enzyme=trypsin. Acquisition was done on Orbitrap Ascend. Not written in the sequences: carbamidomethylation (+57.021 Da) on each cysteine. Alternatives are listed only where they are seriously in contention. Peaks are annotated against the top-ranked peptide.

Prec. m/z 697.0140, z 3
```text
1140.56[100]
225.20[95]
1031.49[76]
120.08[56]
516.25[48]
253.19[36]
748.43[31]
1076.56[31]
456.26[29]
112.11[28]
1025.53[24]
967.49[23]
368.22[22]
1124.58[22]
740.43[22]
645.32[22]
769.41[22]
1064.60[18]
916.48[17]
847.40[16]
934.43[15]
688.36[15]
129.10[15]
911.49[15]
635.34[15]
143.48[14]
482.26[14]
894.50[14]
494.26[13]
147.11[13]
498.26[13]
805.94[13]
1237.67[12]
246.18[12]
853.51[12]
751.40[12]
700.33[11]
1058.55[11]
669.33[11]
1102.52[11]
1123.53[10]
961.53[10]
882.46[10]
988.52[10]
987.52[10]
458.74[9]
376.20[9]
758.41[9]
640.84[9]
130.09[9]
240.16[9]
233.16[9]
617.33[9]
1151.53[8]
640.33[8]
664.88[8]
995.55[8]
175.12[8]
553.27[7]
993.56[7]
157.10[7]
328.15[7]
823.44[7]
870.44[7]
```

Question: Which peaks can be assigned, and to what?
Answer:
y1: 147.11
y5: 553.27
y6: 700.33
y7: 847.40
y8: 934.43
y9: 1031.49
y9²⁺: 516.25
y10: 1102.52
b5: 498.26
b8: 769.41
b9: 916.48
b10: 987.52
b11: 1058.55
y1-H2O: 129.10
y1-NH3: 130.09
y8-CH4SO: 870.44
y9-CH4SO: 967.49
b8-H2O: 751.40
immonium F: 120.08
b10 isotope: 988.52

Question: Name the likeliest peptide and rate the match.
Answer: PLSAEISAFAAPSFFSAM(ox)TK (prob. 99%)